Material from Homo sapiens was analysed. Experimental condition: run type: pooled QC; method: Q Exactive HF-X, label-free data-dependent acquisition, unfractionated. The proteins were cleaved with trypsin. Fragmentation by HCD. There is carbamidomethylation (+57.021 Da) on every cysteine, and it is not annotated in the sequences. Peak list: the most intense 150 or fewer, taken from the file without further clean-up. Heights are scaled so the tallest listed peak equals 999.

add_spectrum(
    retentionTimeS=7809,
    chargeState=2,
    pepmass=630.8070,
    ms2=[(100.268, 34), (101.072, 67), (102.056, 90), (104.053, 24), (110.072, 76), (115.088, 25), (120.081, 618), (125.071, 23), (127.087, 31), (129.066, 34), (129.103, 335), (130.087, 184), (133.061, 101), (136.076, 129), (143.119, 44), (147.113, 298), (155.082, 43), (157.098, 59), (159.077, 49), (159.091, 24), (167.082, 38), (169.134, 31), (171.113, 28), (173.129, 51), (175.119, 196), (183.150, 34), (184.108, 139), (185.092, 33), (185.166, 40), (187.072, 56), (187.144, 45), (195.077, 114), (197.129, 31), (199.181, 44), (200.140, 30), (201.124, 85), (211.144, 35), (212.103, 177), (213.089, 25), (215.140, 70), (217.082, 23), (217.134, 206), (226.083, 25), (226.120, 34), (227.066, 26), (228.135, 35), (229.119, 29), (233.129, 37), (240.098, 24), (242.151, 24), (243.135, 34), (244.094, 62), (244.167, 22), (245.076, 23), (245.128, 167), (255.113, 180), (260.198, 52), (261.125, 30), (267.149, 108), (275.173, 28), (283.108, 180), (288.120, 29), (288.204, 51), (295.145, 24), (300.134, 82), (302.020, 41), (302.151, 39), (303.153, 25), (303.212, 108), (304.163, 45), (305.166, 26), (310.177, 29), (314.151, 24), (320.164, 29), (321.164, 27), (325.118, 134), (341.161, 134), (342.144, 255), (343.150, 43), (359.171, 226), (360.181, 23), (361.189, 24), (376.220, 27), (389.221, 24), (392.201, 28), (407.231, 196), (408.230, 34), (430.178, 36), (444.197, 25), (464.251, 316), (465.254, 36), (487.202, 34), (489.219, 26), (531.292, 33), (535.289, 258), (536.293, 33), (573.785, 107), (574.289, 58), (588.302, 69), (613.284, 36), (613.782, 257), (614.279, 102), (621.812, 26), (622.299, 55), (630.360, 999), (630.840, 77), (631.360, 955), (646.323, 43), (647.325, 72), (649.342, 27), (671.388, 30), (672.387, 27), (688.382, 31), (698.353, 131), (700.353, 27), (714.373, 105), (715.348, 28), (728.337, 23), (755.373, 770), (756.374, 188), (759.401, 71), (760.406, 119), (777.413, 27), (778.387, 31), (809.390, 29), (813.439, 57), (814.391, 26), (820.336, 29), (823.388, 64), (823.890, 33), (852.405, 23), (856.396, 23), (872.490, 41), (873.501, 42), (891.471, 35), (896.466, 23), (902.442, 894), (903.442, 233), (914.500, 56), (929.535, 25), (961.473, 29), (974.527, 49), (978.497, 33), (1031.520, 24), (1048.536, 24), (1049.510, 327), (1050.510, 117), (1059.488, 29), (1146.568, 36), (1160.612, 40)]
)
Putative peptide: NPFFGYAGPYK
Confidence: confident
Runners-up: none found
PTMs: none
Mass error: +1.5 ppm
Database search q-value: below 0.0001
From protein: Long-chain fatty acid transport protein 6 (SLC27A6, Q9Y2P4)
Location: 432-442
Precursor neutral mass: 1259.599 Da
Stretches of unproven order: none
Peak labels:
101.072 → int AG-CO
120.081 → Imm-F
127.087 → int GP-CO
129.066 → int AG
129.103 → y1-H2O+
130.087 → y1-NH3+
136.076 → Imm-Y
147.113 → y1+
155.082 → int GP
184.108 → a2+
195.077 → b2-NH3+
212.103 → b2+
217.134 → int PF-CO
226.120 → int AGP
233.129 → int PY-CO
245.128 → int PF
261.125 → int PY
267.149 → int FF-CO
295.145 → int FF
310.177 → y2+
341.161 → b3-H2O+
342.144 → b3-NH3+
343.150 → b3-NH3+ isotope
359.171 → b3+
389.221 → y3-H2O+
392.201 → int PFF
407.231 → y3+
464.251 → y4+
465.254 → y4+ isotope
489.219 → b4-NH3+
535.289 → y5+
536.293 → y5+ isotope
573.785 → y10++
574.289 → y10++ isotope
622.299 → precursor-NH3++
698.353 → y6+
755.373 → y7+
756.374 → y7+ isotope
902.442 → y8+
903.442 → y8+ isotope
1049.510 → y9+
1050.510 → y9+ isotope
1146.568 → y10+